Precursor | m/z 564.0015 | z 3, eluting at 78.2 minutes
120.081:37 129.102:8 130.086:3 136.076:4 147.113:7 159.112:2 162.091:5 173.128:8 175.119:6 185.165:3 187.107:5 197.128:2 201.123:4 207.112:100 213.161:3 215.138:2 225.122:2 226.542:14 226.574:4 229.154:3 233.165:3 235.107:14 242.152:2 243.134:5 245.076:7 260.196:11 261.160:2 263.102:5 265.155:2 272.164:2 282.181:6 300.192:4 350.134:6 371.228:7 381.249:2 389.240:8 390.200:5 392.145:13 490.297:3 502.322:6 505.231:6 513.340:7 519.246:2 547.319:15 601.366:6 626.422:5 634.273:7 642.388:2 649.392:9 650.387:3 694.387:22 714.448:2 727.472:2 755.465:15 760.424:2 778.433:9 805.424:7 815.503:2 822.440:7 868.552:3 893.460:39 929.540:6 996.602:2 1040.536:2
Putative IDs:
* KLTGIIEIQFGTTIR [50%]
* KLTGIIEIQFGTTLR [50%]
Observed mass: 1688.983 Da
Peak annotations (top candidate): 120.081 (Imm-F), 694.387 (y6), 547.319 (y5), 755.465 (b7), 822.440 (y7), 513.340 (b5), 805.424 (y7-NH3), 175.119 (y1), 626.422 (b6), 868.552 (b8), 490.297 (y4), 996.602 (b9), 265.155 (y5-H2O++), 727.472 (a7)

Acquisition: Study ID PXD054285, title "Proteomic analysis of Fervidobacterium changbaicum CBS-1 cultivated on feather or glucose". Biological source: Fervidobacterium changbaicum. The proteins were cleaved with trypsin. Mass spectrometer: Orbitrap Exploris 480.